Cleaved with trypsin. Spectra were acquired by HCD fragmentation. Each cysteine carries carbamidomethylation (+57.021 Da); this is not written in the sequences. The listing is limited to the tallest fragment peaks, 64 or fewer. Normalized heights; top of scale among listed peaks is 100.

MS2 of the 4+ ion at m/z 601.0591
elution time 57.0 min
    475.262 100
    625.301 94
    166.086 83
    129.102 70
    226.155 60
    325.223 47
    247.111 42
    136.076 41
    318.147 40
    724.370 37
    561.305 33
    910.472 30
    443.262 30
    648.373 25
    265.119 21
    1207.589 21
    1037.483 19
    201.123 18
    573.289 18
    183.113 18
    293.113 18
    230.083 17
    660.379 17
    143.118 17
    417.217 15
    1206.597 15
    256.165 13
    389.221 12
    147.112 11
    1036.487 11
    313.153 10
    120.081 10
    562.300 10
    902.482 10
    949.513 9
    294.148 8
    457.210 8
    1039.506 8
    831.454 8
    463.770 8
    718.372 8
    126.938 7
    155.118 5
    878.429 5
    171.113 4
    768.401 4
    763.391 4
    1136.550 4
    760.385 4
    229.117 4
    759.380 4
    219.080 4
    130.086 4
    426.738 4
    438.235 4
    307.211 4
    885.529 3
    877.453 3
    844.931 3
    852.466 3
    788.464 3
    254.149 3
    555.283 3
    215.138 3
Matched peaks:
| m/z | ion |
|---|---|
| 147.112 | y1 +K |
| 294.148 | y2 +M[Oxidation] |
| 457.210 | y3 +Y |
| 625.301 | y5 +PA |
| 313.153 | y5^2 |
| 724.370 | y6 +V |
| 852.466 | y7 +K |
| 426.738 | y7^2 |
| 949.513 | y8 +P |
| 475.262 | y8^2 |
| 247.111 | b2 +VM[Oxidation] |
| 318.147 | b3 +A |
| 417.217 | b4 +V |
| 129.102 | y1-18 |
| 130.086 | y1-17 |
| 561.305 | y5-64 |
| 788.464 | y7-64 |
| 443.262 | y8-64^2 |
| 183.113 | b2-64 |
| 254.149 | b3-64 |
| 389.221 | a4 |
| 325.223 | internal PKV |
| 136.076 | imm. Y |
Candidates:
1. VM[Oxidation]AVYNSVKDITDPKVPAYM[Oxidation]K - almost certain
Modified residues: oxidation on M2 and oxidation on M20; Calculated monoisotopic mass: 2400.2069 Da; Mass error: +0.2 ppm; Intensity explained: 54%; Backbone bonds with an ion: 10 of 20